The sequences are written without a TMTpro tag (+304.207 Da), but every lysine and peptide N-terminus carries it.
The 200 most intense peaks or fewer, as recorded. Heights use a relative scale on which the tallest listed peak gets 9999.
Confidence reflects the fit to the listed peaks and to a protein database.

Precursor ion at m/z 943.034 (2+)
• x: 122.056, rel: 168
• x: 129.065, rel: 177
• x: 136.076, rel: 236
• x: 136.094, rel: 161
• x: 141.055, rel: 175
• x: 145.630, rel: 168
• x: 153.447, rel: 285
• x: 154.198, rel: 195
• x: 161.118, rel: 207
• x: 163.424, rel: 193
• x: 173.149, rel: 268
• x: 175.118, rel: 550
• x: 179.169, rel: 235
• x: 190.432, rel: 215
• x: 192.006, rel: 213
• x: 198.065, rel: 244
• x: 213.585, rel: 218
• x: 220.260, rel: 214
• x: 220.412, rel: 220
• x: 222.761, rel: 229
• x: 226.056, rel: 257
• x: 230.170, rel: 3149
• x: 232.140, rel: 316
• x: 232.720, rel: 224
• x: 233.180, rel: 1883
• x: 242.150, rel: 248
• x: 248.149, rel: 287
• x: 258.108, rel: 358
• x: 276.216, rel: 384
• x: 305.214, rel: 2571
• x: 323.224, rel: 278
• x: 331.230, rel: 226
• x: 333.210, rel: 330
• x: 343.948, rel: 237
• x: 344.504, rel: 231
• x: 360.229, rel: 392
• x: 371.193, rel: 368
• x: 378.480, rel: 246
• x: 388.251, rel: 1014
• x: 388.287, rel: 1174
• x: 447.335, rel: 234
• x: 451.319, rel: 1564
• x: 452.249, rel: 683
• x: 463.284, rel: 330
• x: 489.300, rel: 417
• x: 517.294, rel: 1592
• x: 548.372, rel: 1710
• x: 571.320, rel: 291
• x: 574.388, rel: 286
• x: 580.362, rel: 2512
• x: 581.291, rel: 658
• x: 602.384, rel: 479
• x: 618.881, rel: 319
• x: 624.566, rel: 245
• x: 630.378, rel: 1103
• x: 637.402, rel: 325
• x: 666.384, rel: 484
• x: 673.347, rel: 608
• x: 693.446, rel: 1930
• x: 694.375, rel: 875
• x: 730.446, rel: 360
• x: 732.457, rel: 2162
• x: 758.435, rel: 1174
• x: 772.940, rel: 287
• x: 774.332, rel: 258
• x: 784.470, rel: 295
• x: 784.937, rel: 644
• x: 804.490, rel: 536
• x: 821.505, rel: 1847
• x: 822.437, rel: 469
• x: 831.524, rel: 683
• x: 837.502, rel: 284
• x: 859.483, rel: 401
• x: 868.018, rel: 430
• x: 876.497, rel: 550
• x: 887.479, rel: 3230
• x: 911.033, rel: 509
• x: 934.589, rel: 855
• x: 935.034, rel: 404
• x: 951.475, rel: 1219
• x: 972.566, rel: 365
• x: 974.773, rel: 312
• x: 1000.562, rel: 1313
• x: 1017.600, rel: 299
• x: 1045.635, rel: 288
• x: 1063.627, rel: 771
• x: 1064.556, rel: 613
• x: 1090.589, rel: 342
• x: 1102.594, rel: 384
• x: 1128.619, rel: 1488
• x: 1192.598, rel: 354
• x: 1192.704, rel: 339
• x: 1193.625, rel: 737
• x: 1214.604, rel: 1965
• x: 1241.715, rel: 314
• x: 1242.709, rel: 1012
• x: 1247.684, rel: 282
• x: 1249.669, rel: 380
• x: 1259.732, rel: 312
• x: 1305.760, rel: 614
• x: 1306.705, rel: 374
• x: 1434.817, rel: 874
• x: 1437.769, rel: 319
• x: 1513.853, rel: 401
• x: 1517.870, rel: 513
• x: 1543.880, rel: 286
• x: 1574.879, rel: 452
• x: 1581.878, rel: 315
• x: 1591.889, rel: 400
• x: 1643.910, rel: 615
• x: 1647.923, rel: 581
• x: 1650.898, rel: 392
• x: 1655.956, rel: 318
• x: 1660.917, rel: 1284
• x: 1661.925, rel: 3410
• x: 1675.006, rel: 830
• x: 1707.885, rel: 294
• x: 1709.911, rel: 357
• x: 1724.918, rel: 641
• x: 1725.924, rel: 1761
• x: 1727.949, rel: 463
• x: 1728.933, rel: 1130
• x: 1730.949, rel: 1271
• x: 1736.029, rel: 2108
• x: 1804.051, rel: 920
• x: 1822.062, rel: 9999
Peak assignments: 305.21 is cleaved tag, 452.25 is b1, 517.29 is b2-CH4SO, 580.36 is y2, 581.29 is b2, 630.38 is b3-CH4SO, 666.38 is a3, 693.45 is y3, 694.38 is b3, 758.44 is b4-CH4SO, 821.51 is y4, 822.44 is b4, 887.48 is b5-CH4SO, 911.03 is p-CH4SO++, 934.59 is y5, 951.48 is b5, 1000.56 is b6-CH4SO, 1063.63 is y6, 1064.56 is b6, 1128.62 is b7-CH4SO
Match: M(ox)ELQEIQLKE, probability 0.50 / M(ox)EIQEIQLKE, probability 0.50

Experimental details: Sampled organism(s): Mus musculus. Sample conditions: strain: C57BL/6J; genotype: wild type; mixed in run: ages 6, 15, 24 and 30 months. Enzyme used for proteolysis: trypsin. Recorded on Orbitrap Fusion Lumos.